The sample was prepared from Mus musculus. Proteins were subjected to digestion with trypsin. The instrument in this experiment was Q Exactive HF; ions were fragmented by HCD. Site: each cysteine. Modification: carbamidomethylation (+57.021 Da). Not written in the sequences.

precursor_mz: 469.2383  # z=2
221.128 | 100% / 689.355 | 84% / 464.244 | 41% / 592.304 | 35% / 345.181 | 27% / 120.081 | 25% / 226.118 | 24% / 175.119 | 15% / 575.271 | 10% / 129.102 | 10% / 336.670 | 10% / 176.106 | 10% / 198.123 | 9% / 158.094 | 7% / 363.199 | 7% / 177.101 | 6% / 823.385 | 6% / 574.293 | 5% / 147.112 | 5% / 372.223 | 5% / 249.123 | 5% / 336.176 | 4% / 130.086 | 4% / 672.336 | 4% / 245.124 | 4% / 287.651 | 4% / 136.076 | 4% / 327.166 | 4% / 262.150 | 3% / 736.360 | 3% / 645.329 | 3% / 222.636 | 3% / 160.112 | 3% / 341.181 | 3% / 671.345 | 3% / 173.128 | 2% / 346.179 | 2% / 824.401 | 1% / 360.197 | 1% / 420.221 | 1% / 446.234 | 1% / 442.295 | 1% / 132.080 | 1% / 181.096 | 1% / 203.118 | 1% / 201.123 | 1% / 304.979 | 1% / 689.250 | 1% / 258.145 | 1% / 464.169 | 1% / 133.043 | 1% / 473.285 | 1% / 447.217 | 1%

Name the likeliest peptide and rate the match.
TFPQTTSR
Confidence: 0.99
Other candidates: -

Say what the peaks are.
  120.081 immonium F
  158.094 y1-NH3+
  175.119 y1+
  198.123 internal PQ-CO
  221.128 a2+
  226.118 internal PQ
  245.124 y2-NH3+
  249.123 b2+
  262.150 y2+
  287.651 y5-H2O++
  327.166 internal PQT
  336.176 y6-H2O++
  336.670 y6-NH3++
  345.181 y6++
  346.179 b3+
  363.199 y3+
  446.234 y4-H2O+
  447.217 y4-NH3+
  464.244 y4+
  574.293 y5-H2O+
  592.304 y5+
  671.345 y6-H2O+
  672.336 y6-NH3+
  689.355 y6+

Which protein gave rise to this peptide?
Gene model 773, (NCBI) (Gm773, Q3TML4), residues 148 to 155.

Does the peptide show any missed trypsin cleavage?
No.